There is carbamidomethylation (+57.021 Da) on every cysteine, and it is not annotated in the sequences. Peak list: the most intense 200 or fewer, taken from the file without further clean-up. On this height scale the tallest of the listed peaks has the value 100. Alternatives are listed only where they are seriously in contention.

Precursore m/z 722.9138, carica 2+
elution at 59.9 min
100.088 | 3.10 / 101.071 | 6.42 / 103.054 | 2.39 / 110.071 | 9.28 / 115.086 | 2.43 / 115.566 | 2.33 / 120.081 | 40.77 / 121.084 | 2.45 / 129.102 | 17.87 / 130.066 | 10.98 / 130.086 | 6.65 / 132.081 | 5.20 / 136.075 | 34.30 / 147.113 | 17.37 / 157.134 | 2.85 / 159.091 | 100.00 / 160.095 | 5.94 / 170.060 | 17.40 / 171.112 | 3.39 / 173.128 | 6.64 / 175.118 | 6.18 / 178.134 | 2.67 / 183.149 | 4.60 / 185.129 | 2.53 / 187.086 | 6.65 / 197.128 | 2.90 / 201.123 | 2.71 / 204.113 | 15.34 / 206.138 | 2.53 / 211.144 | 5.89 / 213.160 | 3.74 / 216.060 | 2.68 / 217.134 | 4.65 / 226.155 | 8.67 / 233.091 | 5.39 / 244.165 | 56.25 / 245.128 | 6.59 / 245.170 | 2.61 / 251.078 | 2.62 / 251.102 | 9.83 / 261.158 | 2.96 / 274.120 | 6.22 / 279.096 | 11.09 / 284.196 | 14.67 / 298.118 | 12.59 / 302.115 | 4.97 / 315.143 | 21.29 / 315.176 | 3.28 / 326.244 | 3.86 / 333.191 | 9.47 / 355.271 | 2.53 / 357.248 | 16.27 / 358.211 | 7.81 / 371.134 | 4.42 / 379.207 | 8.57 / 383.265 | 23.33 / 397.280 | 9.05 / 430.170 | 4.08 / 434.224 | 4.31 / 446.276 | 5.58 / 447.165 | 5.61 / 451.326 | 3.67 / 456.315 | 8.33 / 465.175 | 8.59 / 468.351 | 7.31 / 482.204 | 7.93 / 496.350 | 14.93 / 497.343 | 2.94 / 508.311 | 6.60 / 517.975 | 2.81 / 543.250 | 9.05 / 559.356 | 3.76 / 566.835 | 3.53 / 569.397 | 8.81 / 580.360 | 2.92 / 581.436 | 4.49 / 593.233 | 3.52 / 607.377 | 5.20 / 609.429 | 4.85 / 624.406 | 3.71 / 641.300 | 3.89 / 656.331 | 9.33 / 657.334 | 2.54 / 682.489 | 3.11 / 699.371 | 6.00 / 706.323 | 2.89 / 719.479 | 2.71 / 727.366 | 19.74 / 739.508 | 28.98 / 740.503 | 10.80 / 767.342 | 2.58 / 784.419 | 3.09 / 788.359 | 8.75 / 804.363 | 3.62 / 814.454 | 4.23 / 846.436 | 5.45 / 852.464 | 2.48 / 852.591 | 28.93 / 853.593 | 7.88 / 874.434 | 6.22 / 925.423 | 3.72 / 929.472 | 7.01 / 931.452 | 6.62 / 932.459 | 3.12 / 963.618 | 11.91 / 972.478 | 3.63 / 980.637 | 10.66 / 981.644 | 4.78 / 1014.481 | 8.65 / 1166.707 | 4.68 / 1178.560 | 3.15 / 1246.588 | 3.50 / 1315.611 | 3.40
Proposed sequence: YDWQLGLIVLPK
P(correct): 0.99
Mods: none
Elemental formula: C71H109N15O17
Precursor neutral mass: 1443.813 Da
Residues the ladder does not order: Y1-D2
Peaks accounted for: Q immonium at 101.071 | y1-H2O at 129.102 | y1-NH3 at 130.086 | Y immonium at 136.075 | y1 at 147.113 | W immonium at 159.091 | W immonium iso1 at 160.095 | int(LG) at 171.112 | int(LP-CO) at 183.149 | int(LP) at 211.144 | int(IV) at 213.160 | y2-H2O at 226.155 | y2 at 244.165 | y2 iso1 at 245.170 | a2 at 251.102 | int(DW-CO) at 274.120 | b2 at 279.096 | int(LGL) at 284.196 | int(DW) at 302.115 | int(WQ) at 315.143 | int(LIV) at 326.244 | y3 at 357.248 | int(GLIV) at 383.265 | int(LGLI) at 397.280 | int(DWQ) at 430.170 | b3-H2O at 447.165 | y4 at 456.315 | b3 at 465.175 | int(DWQL) at 543.250 | y5 at 569.397 | b4 at 593.233 | y6 at 682.489 | b5 at 706.323 | y7 at 739.508 | y8 at 852.591 | y8 iso1 at 853.593 | y9-NH3 at 963.618 | b8-NH3 at 972.478 | y9 at 980.637 | y9 iso1 at 981.644 | y10 at 1166.707

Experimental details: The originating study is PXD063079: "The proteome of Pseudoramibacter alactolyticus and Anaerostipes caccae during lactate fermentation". Species listed for the study: Anaerostipes caccae and Pseudoramibacter alactolyticus. Digest: trypsin. Fragmentation: HCD; instrument: Q Exactive.